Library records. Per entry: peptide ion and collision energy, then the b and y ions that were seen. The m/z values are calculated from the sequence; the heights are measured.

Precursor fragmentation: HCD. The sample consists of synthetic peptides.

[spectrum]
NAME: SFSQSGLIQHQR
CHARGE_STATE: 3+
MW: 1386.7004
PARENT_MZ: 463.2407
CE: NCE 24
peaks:
175.1190 / 2 y1, 235.1077 / 17 b2, 303.1775 / 3 y2, 322.1397 / 2 b3, 341.1932 / 1 y5 2+,
426.2459 / 4 y7 2+, 440.2365 / 6 y3, 469.7620 / 20 y8 2+, 533.7913 / 6 y9 2+, 568.2950 / 15 y4,
577.3073 / 100 y10 2+, 650.8415 / 3 y11 2+, 681.3791 / 6 y5, 851.4846 / 3 y7, 938.5167 / 8 y8

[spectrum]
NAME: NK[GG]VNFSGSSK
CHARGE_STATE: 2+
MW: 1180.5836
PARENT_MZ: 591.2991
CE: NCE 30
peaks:
147.1128 / 4 y1, 234.1448 / 5 y2, 321.1768 / 4 y3, 357.1881 / 40 b2, 378.1983 / 8 y4,
456.2565 / 21 b3, 465.2303 / 16 y5, 534.2776 / 37 y9 2+, 570.2994 / 2 b4, 612.2988 / 15 y6,
717.3679 / 3 b5, 726.3417 / 59 y7, 825.4101 / 100 y8, 948.4534 / 1 b8, 1035.4854 / 1 b9,
1067.5480 / 3 y9

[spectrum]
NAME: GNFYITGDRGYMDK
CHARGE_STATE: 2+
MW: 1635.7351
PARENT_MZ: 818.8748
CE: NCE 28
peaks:
147.1128 / 32 y1, 172.0717 / 28 b2, 262.1397 / 24 y2, 319.1401 / 70 b3, 393.1802 / 15 y3,
482.2034 / 28 b4, 521.7347 / 3 y9 2+, 578.2768 / 23 y10 2+, 595.2875 / 9 b5, 613.2650 / 4 y5,
659.8085 / 30 y11 2+, 696.3351 / 4 b6, 733.3427 / 41 y12 2+, 769.3661 / 21 y6, 868.3835 / 3 b8,
884.3931 / 3 y7, 941.4146 / 36 y8, 1042.4623 / 100 y9, 1155.5463 / 56 y10, 1244.5695 / 11 b11,
1318.6096 / 28 y11, 1375.6100 / 17 b12, 1490.6368 / 20 b13

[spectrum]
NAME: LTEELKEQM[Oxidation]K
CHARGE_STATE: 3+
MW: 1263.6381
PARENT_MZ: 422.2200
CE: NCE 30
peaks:
147.1128 / 17 y1, 215.1390 / 17 b2, 294.1482 / 9 y2, 340.1758 / 3 y5 2+, 396.7178 / 13 y6 2+,
422.2068 / 4 y3, 461.2391 / 13 y7 2+, 473.2242 / 5 b4, 525.7604 / 34 y8 2+, 551.2494 / 22 y4,
576.2843 / 100 y9 2+, 679.3444 / 24 y5, 792.4284 / 21 y6, 921.4710 / 19 y7, 1050.5135 / 1 y8

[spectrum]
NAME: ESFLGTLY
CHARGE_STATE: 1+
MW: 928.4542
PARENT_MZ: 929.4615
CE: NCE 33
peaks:
182.0812 / 10 y1, 217.0819 / 28 b2, 295.1652 / 38 y2, 364.1503 / 100 b3, 396.2129 / 7 y3,
477.2344 / 25 b4, 534.2559 / 10 b5, 566.3184 / 10 y5, 635.3035 / 17 b6, 748.3876 / 3 b7

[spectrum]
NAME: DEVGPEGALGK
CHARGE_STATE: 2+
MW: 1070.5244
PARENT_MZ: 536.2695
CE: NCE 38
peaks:
147.1128 / 4 y1, 204.1343 / 17 y2, 245.0768 / 100 b2, 317.2183 / 21 y3, 336.1898 / 21 y7 2+,
344.1452 / 3 b3, 364.7005 / 4 y8 2+, 388.2554 / 6 y4, 401.1667 / 1 b4, 445.2769 / 24 y5,
574.3195 / 9 y6, 671.3723 / 22 y7, 728.3937 / 53 y8, 827.4622 / 11 y9

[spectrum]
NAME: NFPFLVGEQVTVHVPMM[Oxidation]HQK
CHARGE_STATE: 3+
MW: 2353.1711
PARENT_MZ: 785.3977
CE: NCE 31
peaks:
147.1128 / 4 y1, 262.1186 / 20 b2, 275.1714 / 7 y2, 359.1714 / 14 b3, 412.2303 / 12 y3,
512.2468 / 4 y8 2+, 559.2657 / 4 y4, 612.3048 / 4 y10 2+, 619.3239 / 5 b5, 661.8391 / 4 y11 2+,
690.3062 / 3 y5, 718.3923 / 3 b6, 725.8683 / 4 y12 2+, 775.4138 / 1 b7, 787.3589 / 100 y6,
790.3896 / 5 y13 2+, 818.9003 / 58 y14 2+, 868.4346 / 41 y15 2+, 886.4274 / 21 y7, 924.9766 / 33 y16 2+,
998.5108 / 17 y17 2+, 1023.4863 / 26 y8, 1047.0371 / 33 y18 2+, 1122.5547 / 7 y9, 1223.6024 / 14 y10,
1322.6708 / 7 y11, 1450.7294 / 3 y12, 1636.7935 / 4 y14

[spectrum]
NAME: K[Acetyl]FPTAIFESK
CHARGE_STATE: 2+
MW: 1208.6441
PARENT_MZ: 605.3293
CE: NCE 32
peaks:
147.1128 / 2 y1, 234.1448 / 8 y2, 318.1812 / 20 b2, 363.1874 / 3 y3, 415.2340 / 1 b3,
446.7424 / 20 y8 2+, 510.2558 / 14 y4, 520.2766 / 2 y9 2+, 623.3399 / 6 y5, 694.3770 / 9 y6,
795.4247 / 9 y7, 892.4775 / 100 y8, 1039.5459 / 5 y9

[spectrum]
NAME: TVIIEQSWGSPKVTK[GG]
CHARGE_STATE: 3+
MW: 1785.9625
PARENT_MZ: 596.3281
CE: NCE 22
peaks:
201.1234 / 47 b2, 261.1557 / 7 y1, 314.2074 / 18 b3, 343.7134 / 2 y5 2+, 362.2034 / 5 y2,
387.2294 / 4 y6 2+, 415.7402 / 1 y7 2+, 427.2915 / 5 b4, 461.2718 / 1 y3, 508.7798 / 3 y8 2+,
552.2958 / 3 y9 2+, 556.3341 / 1 b5, 616.3251 / 7 y10 2+, 680.8464 / 27 y11 2+, 684.3926 / 1 b6,
686.4196 / 13 y5, 737.3884 / 43 y12 2+, 771.4247 / 3 b7, 773.4516 / 5 y6, 793.9305 / 100 y13 2+,
830.4730 / 16 y7, 843.4647 / 2 y14 2+, 1014.5255 / 1 b9, 1016.5524 / 4 y8, 1103.5844 / 4 y9,
1231.6429 / 1 y10

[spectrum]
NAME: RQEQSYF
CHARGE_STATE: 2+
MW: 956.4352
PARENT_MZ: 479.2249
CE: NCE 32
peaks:
166.0863 / 84 y1, 271.6377 / 3 b4 2+, 285.1670 / 8 b2, 315.1537 / 7 b5 2+, 329.1496 / 12 y2,
414.2096 / 23 b3, 542.2681 / 35 b4, 629.3002 / 100 b5, 792.3635 / 50 b6

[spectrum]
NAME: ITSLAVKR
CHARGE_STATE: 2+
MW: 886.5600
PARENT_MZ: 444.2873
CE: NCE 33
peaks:
175.1190 / 23 y1, 215.1390 / 16 b2, 237.1634 / 1 y4 2+, 293.7054 / 5 y5 2+, 302.1711 / 2 b3,
303.2139 / 6 y2, 337.2214 / 12 y6 2+, 387.7452 / 19 y7 2+, 402.2823 / 13 y3, 473.3195 / 39 y4,
586.4035 / 20 y5, 673.4355 / 100 y6, 774.4832 / 64 y7

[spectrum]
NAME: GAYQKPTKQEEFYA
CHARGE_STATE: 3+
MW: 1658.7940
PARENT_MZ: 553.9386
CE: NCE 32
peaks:
129.0659 / 74 b2, 253.1183 / 100 y2, 292.1292 / 46 b3, 400.1867 / 4 y3, 420.1878 / 44 b4,
437.7427 / 4 b8 2+, 501.7720 / 5 b9 2+, 548.2827 / 14 b5, 566.2933 / 14 b10 2+, 630.8146 / 41 b11 2+,
704.3488 / 62 b12 2+, 746.3832 / 12 b7, 766.3750 / 27 y12 2+, 785.8804 / 10 b13 2+, 874.4781 / 10 b8,
1002.5367 / 6 b9, 1112.5259 / 19 y9, 1260.6219 / 5 b11

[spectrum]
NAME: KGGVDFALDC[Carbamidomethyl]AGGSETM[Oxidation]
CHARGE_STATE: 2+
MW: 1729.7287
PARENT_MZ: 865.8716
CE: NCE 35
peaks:
166.0532 / 72 y1, 186.1237 / 2 b2, 243.1452 / 2 b3, 267.1009 / 100 y2, 342.2136 / 10 b4,
396.1435 / 5 y3, 452.2322 / 1 b9 2+, 457.2405 / 16 b5, 483.1755 / 3 y4, 532.2475 / 2 b10 2+,
540.1970 / 2 y5, 596.2768 / 1 b12 2+, 597.2184 / 7 y6, 604.3090 / 12 b6, 668.2556 / 4 y7,
675.3461 / 17 b7, 788.4301 / 17 b8, 828.2863 / 1 y8, 903.4570 / 14 b9, 1063.4877 / 4 b10,
1134.5248 / 6 b11, 1191.5463 / 3 b12, 1248.5677 / 3 b13, 1335.5997 / 2 b14, 1464.6423 / 2 b15

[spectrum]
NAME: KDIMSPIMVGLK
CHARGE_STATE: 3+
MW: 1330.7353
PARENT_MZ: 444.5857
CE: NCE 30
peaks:
147.1128 / 24 y1, 244.1292 / 9 b2, 260.1969 / 13 y2, 317.2183 / 38 y3, 336.6729 / 3 b6 2+,
357.2133 / 15 b3, 379.2357 / 27 y7 2+, 416.2867 / 39 y4, 488.2537 / 18 b4, 547.3272 / 100 y5,
575.2858 / 63 b5, 660.4113 / 28 y6, 672.3385 / 16 b6, 757.4641 / 24 y7, 785.4226 / 16 b7,
844.4961 / 3 y8, 916.4631 / 2 b8